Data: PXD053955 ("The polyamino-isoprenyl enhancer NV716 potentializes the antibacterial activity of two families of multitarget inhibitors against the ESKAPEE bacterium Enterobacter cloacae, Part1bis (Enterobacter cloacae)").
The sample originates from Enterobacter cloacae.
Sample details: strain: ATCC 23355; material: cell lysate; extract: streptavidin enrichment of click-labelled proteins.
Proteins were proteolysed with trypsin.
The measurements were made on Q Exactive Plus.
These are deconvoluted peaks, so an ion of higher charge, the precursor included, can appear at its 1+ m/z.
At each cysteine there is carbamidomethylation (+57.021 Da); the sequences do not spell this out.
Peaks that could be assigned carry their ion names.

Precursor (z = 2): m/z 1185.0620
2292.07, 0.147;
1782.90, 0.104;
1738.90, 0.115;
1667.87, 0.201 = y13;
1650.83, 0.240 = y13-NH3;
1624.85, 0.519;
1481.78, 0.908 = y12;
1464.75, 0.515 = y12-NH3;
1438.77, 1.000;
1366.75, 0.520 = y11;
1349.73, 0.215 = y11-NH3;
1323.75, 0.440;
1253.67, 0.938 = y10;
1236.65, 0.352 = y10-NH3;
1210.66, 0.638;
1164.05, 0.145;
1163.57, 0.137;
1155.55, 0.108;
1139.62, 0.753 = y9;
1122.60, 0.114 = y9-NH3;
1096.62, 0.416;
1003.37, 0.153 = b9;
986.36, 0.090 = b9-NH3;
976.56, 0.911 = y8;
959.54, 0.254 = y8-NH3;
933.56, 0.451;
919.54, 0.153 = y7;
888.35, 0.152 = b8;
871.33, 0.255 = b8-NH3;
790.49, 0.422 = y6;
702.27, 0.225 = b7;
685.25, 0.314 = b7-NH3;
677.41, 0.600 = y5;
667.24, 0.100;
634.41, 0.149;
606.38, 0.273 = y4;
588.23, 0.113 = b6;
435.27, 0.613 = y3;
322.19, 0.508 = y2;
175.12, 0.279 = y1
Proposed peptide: AASDENNWDLNYGEIAK[+43.0058]IFR, probability 90%
Chemical formula: C104H153N29O35 | Theoretical neutral mass: 2368.1084 Da | Precursor error: +0.4 ppm | Share of listed intensity explained: 69% | Bonds covered: 14 of 19